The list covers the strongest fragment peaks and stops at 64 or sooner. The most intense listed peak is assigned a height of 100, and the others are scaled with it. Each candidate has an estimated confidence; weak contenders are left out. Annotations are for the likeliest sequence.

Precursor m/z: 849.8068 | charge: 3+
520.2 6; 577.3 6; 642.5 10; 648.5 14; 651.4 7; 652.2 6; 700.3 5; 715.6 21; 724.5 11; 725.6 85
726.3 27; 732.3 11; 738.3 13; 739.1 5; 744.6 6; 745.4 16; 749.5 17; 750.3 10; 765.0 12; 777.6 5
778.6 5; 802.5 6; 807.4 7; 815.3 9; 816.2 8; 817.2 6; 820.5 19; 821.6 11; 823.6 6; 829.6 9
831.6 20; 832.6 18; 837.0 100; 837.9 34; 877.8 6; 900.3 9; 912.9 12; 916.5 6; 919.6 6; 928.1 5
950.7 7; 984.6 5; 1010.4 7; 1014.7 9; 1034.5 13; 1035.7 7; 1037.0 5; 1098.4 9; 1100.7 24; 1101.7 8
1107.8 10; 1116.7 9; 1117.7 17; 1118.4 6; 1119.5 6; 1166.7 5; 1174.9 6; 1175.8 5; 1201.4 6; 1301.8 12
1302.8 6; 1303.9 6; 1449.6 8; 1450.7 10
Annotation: 1100.7 [y20^2 or b10-H2O] | 715.6 [y13^2] | 831.6 [b7] | 820.5 [y7] | 749.5 [y6] | 648.5 [y5 or y18^3] | 1034.5 [y9] | 765.0 [y14^2] | 1301.8 [y12] | 821.6 [y7 isotope] | 642.5 [y12-H2O^2 or y18-H2O^3] | 750.3 [y6 isotope] | 900.3 [b17^2] | 1116.7 [y10-NH3] | 651.4 [y12^2] | 950.7 [b18^2] | 802.5 [y7-H2O] | 1201.4 [b22^2] | 577.3 [a5] | 1302.8 [y12 isotope] | 919.6 [y8] | 700.3 [b6-H2O]
Interpretation: SLFEQLLSTVKPAVDVATPYLQK
Match confidence: 99%
Modified residues: none
Calculated mass: 2546.3996 Da
Bond coverage: 10 of 22
Taxon: Ceratopteris richardii
Order not fixed by the main ion series: S1-L7, S8-T9, P12-V14, P19-Q22

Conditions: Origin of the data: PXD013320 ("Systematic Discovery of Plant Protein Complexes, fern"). Organism(s): Ceratopteris richardii. Recorded for this sample: run type: fraction series; material: frond extract; extract: native extract, size exclusion chromatography. Cleavage enzyme: trypsin. Instrument: Orbitrap Fusion. Fragment m/z values are accurate only to about 0.5.